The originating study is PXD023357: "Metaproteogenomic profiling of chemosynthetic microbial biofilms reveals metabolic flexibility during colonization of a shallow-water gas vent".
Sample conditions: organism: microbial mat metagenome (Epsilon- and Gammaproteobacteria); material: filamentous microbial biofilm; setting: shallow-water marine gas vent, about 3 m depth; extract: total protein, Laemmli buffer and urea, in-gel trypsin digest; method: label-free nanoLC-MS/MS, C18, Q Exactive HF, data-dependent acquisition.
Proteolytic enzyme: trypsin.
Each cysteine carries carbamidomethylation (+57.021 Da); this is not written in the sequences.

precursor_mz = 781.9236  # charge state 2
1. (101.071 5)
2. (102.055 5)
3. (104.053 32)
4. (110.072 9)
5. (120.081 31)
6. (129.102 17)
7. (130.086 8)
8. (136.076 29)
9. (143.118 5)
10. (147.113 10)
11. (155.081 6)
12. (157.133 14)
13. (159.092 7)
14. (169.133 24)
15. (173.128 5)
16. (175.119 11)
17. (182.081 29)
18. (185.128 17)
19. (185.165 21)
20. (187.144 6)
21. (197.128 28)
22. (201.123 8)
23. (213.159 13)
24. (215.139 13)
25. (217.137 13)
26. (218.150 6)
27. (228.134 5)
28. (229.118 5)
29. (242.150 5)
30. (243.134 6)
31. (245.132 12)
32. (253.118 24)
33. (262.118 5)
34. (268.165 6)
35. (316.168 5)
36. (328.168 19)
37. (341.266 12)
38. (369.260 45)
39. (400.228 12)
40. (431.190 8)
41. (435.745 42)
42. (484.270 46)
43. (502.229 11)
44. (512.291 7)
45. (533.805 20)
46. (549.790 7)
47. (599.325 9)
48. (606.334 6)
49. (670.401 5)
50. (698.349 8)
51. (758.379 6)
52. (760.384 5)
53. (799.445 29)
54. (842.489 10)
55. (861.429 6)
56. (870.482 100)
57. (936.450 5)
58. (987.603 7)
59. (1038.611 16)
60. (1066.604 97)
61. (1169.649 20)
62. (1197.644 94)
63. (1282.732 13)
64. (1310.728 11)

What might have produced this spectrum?
  RLVPGFEAPVMLAY	99%

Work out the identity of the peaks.
102.055: immonium E
104.053: immonium M
120.081: immonium F
136.076: immonium Y
155.081: internal PG
157.133: internal LA-CO
169.133: internal VP-CO
182.081: y1
185.128: internal LA
185.165: internal LV-CO
197.128: internal VP
213.159: internal LV
217.137: internal ML-CO
245.132: internal ML
253.118: y2
268.165: internal APV
316.168: internal MLA
328.168: internal PVM
341.266: a3
369.260: b3
400.228: b7++
431.190: internal PGFE
435.745: b8++
484.270: b9++
502.229: internal PGFEA
512.291: internal PVMLA
533.805: b10++
599.325: b11++
670.401: b6
799.445: b7
842.489: a8
870.482: b8
1038.611: a10
1066.604: b10
1169.649: a11
1197.644: b11
1282.732: a12
1310.728: b12

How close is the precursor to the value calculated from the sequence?
From the calculated m/z, 781.9236, an error of 0.0 ppm follows.